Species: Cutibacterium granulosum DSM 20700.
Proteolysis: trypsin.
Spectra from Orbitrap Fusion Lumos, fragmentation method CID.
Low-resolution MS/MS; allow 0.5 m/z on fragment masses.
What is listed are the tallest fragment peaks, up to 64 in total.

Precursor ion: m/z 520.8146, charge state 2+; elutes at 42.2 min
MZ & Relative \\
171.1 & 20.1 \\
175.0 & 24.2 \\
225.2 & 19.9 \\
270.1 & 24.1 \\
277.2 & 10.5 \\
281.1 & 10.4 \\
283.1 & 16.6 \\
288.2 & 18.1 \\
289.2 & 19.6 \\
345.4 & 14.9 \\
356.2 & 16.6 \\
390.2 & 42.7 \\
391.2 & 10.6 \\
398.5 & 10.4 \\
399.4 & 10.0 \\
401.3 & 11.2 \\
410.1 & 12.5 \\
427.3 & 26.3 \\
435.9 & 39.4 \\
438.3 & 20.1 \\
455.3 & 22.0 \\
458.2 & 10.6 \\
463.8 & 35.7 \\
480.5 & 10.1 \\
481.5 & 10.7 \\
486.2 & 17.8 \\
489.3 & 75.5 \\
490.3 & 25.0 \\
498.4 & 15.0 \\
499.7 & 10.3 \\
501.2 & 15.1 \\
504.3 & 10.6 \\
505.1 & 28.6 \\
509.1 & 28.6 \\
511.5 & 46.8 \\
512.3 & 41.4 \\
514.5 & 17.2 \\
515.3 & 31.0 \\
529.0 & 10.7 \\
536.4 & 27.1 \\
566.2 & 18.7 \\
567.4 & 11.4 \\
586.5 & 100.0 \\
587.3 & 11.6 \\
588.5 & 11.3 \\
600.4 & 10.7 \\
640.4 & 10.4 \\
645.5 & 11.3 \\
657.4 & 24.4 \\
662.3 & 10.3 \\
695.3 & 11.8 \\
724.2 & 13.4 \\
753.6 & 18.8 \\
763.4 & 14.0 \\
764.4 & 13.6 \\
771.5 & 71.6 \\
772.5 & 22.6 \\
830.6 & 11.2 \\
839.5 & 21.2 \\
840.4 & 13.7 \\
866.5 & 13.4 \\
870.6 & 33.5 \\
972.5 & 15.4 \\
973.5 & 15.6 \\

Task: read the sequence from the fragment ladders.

Precursor at m/z 520.8146 and 2+, hence neutral mass 1039.615 Da.

Reading from the C-terminal end, the y series starts at water plus a proton (19.018):
y1 175.0: +156.0 = R
y2 288.2: +113.2 = L/I
y3 401.3: +113.1 = L/I
y4 515.3: +114.0 = N
y5 586.5: +71.2 = A
y6 657.4: +70.9 = A
y7 771.5: +114.1 = N
y8 870.6: +99.1 = V
What is left from the last y ion to MH+: 170.0 = tentatively A + V, or G + L/I, order unknown

b series from the N-terminal end, starting value H+ (1.007):
b2 171.1: +170.1 = tentatively A + V, or G + L/I, order unknown
b3 270.1: +99.0 = V
b5 455.3: +185.2 = tentatively A + N, or G + K/Q, order unknown
b ion 866.5: +411.2 = a gap (residues unknown)
The gap from the last b ion to the whole peptide (MH+, less water) is 156.1, which corresponds to R

Partial sequence: {170.1}VNAANLLR. Mass does not tell L from I, so L stands for either.

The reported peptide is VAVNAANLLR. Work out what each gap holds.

Gap 170.1 -> VA (170.106)
Peptide mass: 1039.614 Da (calculated).

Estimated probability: 99%
Ion assignments:
- 171.1: b2
- 175.0: y1
- 270.1: b3
- 288.2: y2
- 356.2: a4
- 401.3: y3
- 435.9: y8^2
- 438.3: b5-NH3
- 455.3: b5
- 511.5: p-H2O^2
- 515.3: y4
- 586.5: y5
- 587.3: y5 isotope
- 640.4: b7 or y6-NH3
- 657.4: y6
- 771.5: y7
- 772.5: y7 isotope
- 866.5: b9
- 870.6: y8